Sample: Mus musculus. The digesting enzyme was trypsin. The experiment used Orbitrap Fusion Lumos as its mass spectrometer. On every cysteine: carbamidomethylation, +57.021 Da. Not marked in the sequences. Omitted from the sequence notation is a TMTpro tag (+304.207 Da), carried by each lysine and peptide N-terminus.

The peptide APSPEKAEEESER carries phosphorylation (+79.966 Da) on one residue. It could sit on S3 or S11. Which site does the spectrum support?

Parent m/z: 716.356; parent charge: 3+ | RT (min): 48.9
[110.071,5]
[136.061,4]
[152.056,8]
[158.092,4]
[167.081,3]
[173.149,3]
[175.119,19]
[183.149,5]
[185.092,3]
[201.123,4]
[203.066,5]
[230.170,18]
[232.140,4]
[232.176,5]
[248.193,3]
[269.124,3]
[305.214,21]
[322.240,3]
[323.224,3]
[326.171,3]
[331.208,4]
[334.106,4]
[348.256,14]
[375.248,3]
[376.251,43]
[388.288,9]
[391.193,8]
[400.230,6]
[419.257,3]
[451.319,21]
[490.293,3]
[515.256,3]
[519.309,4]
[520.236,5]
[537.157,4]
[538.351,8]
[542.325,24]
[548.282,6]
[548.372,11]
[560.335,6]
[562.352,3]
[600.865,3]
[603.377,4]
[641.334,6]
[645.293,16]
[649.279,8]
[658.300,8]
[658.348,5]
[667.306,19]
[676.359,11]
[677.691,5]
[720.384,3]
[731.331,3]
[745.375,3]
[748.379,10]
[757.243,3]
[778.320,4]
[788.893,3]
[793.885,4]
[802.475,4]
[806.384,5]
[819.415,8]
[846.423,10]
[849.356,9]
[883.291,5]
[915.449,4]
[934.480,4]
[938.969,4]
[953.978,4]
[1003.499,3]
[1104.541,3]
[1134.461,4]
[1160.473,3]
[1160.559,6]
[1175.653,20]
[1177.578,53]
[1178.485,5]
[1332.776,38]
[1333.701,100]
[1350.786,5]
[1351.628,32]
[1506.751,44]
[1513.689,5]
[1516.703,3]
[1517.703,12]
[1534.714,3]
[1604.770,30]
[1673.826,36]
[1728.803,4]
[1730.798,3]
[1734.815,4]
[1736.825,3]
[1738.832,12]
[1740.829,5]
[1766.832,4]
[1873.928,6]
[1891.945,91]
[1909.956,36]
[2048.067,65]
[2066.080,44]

The residue carrying it is S3: APS(+79.97)PEKAEEESER. ion(s): y3 at 391.193, y5 at 649.279 and y7 at 849.356 | fits: S3 | does not fit: S11.

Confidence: 0.99
Interpreted peaks:
175.119: y1
391.193: y3
520.236: y4
649.279: y5
778.320: y6
849.356: y7
641.334: y8^2
376.251: b1
158.092: y1-17
745.375: y10-18^2
788.893: y11-98^2
1673.826: y12-98
542.325: b3-98
600.865: b6-98^2
348.256: a1
305.214: whole tag